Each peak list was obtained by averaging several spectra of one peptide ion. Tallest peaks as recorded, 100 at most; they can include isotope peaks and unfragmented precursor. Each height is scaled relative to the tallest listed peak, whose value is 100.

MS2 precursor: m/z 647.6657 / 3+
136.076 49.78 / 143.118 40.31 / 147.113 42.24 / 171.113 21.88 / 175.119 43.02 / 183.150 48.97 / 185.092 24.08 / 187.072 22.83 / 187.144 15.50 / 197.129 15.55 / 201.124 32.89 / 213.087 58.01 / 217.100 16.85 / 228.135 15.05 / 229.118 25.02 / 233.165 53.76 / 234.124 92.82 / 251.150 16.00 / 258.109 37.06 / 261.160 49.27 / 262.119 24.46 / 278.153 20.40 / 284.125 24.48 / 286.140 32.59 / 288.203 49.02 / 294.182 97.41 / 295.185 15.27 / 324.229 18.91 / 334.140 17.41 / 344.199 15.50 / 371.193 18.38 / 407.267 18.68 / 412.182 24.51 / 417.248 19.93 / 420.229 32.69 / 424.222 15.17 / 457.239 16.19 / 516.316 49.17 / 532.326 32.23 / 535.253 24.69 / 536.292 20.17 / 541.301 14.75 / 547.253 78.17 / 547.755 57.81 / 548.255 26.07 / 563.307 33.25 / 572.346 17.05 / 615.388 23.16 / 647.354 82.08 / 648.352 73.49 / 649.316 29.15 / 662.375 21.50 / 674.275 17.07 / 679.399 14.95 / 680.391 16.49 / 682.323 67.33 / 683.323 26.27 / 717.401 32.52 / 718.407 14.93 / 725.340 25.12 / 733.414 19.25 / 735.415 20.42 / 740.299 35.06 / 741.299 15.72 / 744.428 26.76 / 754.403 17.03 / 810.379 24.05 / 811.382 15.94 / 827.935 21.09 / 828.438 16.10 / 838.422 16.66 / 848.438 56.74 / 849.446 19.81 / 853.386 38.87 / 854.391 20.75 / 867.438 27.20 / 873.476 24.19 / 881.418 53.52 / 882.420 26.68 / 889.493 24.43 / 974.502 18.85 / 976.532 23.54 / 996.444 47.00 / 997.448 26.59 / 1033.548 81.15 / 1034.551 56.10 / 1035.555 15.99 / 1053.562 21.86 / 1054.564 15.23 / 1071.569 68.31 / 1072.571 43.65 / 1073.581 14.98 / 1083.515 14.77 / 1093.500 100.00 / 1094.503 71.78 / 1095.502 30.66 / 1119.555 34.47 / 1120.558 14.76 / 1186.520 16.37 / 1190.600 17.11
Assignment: FLYPLTIPDAQFDAAMK [high, 99%]
Formula: C92H137N19O25S
Calculated monoisotopic mass: 1939.9754 Da
Matched intensity: 35%
Cleavages seen: 12 of 16
Source protein: 4-aminobutyrate aminotransferase PuuE (puuE, P50457)
Residues: 397-413
Order not fixed by the main ion series: F1-L2, P4-T6
Labelled peaks: 147.113 (y1), 278.153 (y2), 420.229 (y4), 535.253 (y5), 682.323 (y6), 810.379 (y7), 881.418 (y8), 996.444 (y9), 1093.500 (y10), 547.253 (y10 2+), 261.160 (b2), 424.222 (b3), 735.415 (b6), 717.401 (b6-H2O), 233.165 (a2), 258.109 (internal DAA), 284.125 (internal PDA), 334.140 (internal FDA), 412.182 (internal PDAQ), 674.275 (internal PDAQFD), 136.076 (imm(Y)), 547.755 (y10 2+ isotope), 548.255 (y10 2+ 2nd isotope), 683.323 (y6 isotope), 718.407 (b6-H2O isotope), 811.382 (y7 isotope), 882.420 (y8 isotope), 997.448 (y9 isotope), 1094.503 (y10 isotope), 1095.502 (y10 2nd isotope)

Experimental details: Species: Escherichia coli. Dissociation method: HCD.